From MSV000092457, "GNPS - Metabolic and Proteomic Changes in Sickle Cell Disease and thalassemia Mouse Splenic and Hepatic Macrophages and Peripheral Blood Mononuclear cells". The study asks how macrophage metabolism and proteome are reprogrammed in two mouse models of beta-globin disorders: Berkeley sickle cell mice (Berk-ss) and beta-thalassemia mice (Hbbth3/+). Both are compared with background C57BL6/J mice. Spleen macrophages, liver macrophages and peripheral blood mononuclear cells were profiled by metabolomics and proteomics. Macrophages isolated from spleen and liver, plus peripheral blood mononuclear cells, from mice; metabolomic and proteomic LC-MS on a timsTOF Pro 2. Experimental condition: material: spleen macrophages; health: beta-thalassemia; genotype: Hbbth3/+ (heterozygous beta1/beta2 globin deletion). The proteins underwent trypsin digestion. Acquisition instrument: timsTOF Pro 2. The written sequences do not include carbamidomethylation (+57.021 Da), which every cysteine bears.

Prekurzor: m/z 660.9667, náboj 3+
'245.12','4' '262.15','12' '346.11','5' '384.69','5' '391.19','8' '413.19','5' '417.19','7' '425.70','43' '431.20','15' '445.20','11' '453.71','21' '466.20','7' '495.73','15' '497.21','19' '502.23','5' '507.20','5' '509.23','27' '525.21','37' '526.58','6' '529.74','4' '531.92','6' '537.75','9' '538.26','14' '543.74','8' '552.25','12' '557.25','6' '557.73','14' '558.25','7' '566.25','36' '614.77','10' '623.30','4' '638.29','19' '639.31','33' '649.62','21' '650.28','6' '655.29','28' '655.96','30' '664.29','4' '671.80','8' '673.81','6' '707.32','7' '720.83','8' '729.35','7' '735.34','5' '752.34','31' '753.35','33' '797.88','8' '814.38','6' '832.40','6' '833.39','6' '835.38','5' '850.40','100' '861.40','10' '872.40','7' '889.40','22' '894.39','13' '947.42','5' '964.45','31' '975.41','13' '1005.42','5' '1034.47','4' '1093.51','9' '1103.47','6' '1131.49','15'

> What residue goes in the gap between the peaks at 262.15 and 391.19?
The spacing of 129.04 matches glutamate (E), whose residue mass is 129.04.

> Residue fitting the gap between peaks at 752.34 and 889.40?
Taking the difference yields 137.06, in agreement with histidine (H), residue mass 137.06.

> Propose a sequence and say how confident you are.
(pyro)-QFEHLNHQNPNTFESR, probability 99%

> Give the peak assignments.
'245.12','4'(y_2-NH3+) '262.15','12'(y_2+) '346.11','5'(?) '384.69','5'(?) '391.19','8'(y_3+) '413.19','5'(?) '417.19','7'(y_7-NH3++) '425.70','43'(y_7++) '431.20','15'(?) '445.20','11'(b_7++) '453.71','21'(?) '466.20','7'(?) '495.73','15'(?) '497.21','19'(a_4+) '502.23','5'(?) '507.20','5'(b_4-H2O+) '509.23','27'(b_8++) '525.21','37'(b_4+) '526.58','6'(?) '529.74','4'(?) '531.92','6'(y_13+++) '537.75','9'(y_9-H2O++) '538.26','14'(y_4+) '543.74','8'(?) '552.25','12'(?) '557.25','6'(b_9-H2O++) '557.73','14'(b_9-NH3++) '558.25','7'(?) '566.25','36'(b_9++) '614.77','10'(b_10++) '623.30','4'(?) '638.29','19'(b_5+) '639.31','33'(y_5+) '649.62','21'(?) '650.28','6'(?) '655.29','28'(p-NH3+++) '655.96','30'(?) '664.29','4'(?) '671.80','8'(b_11++) '673.81','6'(?) '707.32','7'(?) '720.83','8'(?) '729.35','7'(?) '735.34','5'(y_6-H2O+) '752.34','31'(b_6+) '753.35','33'(y_6+) '797.88','8'(?) '814.38','6'(?) '832.40','6'(y_7-H2O+) '833.39','6'(y_7-NH3+) '835.38','5'(?) '850.40','100'(y_7+) '861.40','10'(a_7+) '872.40','7'(?) '889.40','22'(b_7+) '894.39','13'(?) '947.42','5'(y_8-NH3+) '964.45','31'(y_8+) '975.41','13'(?) '1005.42','5'(?) '1034.47','4'(?) '1093.51','9'(?) '1103.47','6'(?) '1131.49','15'(b_9+)